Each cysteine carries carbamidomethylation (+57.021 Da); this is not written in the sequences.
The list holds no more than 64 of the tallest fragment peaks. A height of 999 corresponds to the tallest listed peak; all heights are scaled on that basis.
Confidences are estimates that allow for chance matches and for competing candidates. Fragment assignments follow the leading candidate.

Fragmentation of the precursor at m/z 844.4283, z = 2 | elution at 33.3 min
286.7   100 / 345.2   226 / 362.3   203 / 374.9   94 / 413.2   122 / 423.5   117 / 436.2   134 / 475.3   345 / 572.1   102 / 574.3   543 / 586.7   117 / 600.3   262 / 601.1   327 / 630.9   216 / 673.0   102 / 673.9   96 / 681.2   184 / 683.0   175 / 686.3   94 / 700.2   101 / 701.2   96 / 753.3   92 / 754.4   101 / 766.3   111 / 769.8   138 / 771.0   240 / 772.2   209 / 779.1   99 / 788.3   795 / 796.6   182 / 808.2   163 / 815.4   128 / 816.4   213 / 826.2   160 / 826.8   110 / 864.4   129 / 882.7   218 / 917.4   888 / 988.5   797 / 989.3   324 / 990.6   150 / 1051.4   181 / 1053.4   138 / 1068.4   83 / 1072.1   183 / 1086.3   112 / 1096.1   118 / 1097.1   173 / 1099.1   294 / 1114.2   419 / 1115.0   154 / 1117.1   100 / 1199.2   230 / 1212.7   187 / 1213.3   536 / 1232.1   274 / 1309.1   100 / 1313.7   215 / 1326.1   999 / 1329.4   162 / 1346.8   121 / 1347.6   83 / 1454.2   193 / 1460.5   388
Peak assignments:
* 917.4 = y8
* 988.5 = y9
* 788.3 = y7
* 574.3 = y5
* 1213.3 = b11
* 1114.2 = b10
* 1460.5 = y13
* 475.3 = y4
* 989.3 = y9+i
* 771.0 = b7
* 362.3 = y3
* 1329.4 = y12-H2O
* 700.2 = b6
* 753.3 = b7-H2O
Matches:
* LNLDDEAEDVVIQSK, probability 99%
Matched intensity: 40%
Backbone bonds with an ion: 7 of 14
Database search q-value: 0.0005
Species: Trichococcus patagoniensis
Neutral mass: 1686.842 Da

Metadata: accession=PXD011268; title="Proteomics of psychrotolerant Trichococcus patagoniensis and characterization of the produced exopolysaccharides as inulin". Organism(s): Trichococcus patagoniensis. The sample was digested using trypsin. Data were collected with CID fragmentation on LTQ Orbitrap. MS2 resolution: low (0.5 m/z tolerance).